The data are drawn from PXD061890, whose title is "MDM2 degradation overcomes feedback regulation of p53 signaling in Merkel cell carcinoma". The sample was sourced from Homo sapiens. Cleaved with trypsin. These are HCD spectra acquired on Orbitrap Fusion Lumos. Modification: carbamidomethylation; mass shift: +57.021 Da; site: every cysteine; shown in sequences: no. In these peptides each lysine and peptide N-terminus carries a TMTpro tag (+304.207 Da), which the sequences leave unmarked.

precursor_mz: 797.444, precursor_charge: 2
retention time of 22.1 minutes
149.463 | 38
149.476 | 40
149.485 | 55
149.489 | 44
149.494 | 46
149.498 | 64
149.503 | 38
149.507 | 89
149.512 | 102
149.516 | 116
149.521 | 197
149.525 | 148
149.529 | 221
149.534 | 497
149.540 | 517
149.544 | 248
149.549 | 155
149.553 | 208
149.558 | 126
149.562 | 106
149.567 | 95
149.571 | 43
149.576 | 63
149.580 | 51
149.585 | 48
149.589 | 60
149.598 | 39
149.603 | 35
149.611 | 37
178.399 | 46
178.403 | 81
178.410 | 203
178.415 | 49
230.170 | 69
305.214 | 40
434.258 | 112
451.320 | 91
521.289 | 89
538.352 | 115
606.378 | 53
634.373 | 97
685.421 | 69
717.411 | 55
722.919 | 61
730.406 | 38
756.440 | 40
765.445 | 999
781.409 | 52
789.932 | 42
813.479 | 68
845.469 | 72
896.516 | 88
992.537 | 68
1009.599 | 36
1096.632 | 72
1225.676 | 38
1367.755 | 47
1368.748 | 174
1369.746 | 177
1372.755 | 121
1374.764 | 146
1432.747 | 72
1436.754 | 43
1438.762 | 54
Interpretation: ESLM[Oxidation]QFSK
Confidence: 90%
Modified residues: oxidation on M4
Elemental formula: C58[13C]14H118N12[15N]4O21S
Theoretical neutral mass: 1592.8729 Da
Share of listed intensity explained: 30%
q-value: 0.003
Protein match: Regulator of nonsense transcripts 1 (UPF1, Q92900)
Measured neutral mass: 1592.873 Da
Assignments: cleaved tag (305.214), b1 (434.258), y1 (451.320), b2 (521.289), y2 (538.352), a3 (606.378), b3 (634.373), y3 (685.421), b4-CH4SO (717.411), precursor-CH4SO²⁺ (765.445), b4 (781.409), y4 (813.479), b5-CH4SO (845.469), y5-CH4SO (896.516), b6-CH4SO (992.537), y6-CH4SO (1009.599), y7-CH4SO (1096.632)